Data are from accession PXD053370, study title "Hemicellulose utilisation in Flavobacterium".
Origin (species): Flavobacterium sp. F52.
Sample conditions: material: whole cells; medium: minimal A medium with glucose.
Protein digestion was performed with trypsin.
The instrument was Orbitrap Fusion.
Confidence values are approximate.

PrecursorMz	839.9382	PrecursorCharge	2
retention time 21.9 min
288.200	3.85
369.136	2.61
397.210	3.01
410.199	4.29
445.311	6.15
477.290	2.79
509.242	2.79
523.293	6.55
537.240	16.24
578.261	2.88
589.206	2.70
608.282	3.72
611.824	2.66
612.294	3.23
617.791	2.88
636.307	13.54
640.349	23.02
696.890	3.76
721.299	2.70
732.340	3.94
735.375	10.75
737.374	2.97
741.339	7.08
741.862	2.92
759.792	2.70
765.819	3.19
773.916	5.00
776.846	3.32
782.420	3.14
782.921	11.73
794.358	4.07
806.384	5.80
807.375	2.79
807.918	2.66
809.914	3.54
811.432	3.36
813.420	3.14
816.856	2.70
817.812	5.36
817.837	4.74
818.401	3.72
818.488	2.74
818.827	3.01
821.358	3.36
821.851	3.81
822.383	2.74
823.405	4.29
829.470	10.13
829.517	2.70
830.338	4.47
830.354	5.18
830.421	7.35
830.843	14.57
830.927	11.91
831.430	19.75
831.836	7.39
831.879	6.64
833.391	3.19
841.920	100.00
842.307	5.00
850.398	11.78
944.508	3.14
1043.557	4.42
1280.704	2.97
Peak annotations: 445.311: y4+, 829.470: y8+, 944.508: y9+, 1043.557: y10+, 640.349: y12++, 696.890: y13++, 782.420: y15++, 537.240: b5+, 636.307: b6+, 735.375: b7+, 850.398: b8+, 617.791: b12++, 773.916: y15-NH3++, 509.242: a5+, 830.927: precursor-H2O++, 831.430: precursor-NH3++
Peptide call: DNGIHVVDSPAEIGKK
Match probability: 0.99
Mods: none; Molecular formula: C72H119N21O25; Calculated monoisotopic mass: 1677.8686 Da; Mass error: -4.0 ppm; Backbone bonds with an ion: 8 of 15; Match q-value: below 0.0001; Protein match: Succinate--CoA ligase [ADP-forming] subunit alpha (sucD, A0A444VYA6); Observed mass: 1677.862 Da; Order not shown by the fragments: N2-G3, S9-E12, I13-K16